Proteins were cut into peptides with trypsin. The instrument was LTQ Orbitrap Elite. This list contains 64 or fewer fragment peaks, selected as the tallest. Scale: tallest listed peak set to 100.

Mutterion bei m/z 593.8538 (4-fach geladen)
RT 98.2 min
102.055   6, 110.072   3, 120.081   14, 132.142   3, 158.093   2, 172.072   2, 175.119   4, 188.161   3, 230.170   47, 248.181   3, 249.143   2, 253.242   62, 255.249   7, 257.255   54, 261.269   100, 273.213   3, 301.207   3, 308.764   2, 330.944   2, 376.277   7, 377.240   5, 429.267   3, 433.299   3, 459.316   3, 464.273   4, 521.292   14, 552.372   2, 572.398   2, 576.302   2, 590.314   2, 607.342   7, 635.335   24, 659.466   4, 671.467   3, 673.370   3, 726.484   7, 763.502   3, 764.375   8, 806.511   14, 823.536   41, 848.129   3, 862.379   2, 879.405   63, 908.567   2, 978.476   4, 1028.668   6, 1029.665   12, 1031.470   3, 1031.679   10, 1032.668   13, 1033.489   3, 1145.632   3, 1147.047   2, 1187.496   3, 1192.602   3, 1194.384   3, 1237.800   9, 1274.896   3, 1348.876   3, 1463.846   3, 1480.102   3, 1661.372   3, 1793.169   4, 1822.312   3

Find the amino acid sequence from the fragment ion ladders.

The precursor is at m/z 593.8538, its charge is 4+, and its neutral mass is 2371.386 Da.

Take water plus a proton (19.018) as the start and read the y series from the C-terminus:
y1 175.119: +156.101 = R
y ion 726.484: +551.365 = a gap that this step does not resolve
y ion 823.536: +97.052 = P
Between the last y ion and the whole peptide (MH+): 1548.86 = a gap that this step does not resolve

From the N-terminus, the b series, with one proton (1.007) as its origin:
b1 377.240: +376.233 = F with the terminal +229.16
b2 464.273: +87.033 = S
b3 521.292: +57.019 = G
b4 635.335: +114.043 = N
b5 764.375: +129.040 = E
b6 879.405: +115.030 = D
b7 978.476: +99.071 = V
b9 1192.602: +214.126 = possibly L/I + T

The complement of y 823.536 lies 357.26 from b 1192.602: K(+229.16)

Together the steps give (tmt)-FSGNEDV<gap 214.126>K(tmt)P<gap 551.365>R, with each open stretch written as its mass.

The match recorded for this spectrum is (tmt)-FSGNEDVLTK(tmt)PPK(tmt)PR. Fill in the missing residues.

214.126 = LT (calculated 214.132)
551.365 = PK(tmt)P (calculated 551.363)
Total: 2371.383 Da calculated, 2371.386 Da from the precursor.

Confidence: 0.99
Peak annotations: [(102.055, "Imm-E"), (120.081, "Imm-F"), (158.093, "y1-NH3"), (175.119, "y1"), (230.170, "tag ion"), (377.240, "b1"), (464.273, "b2"), (521.292, "b3"), (552.372, "int(K(tmt)PP)"), (572.398, "int(LTK(tmt))"), (607.342, "a4"), (635.335, "b4"), (671.467, "int(VLTK(tmt))"), (726.484, "y4"), (764.375, "b5"), (806.511, "y5-NH3"), (823.536, "y5"), (862.379, "b6-NH3"), (879.405, "b6"), (978.476, "b7"), (1192.602, "b9")]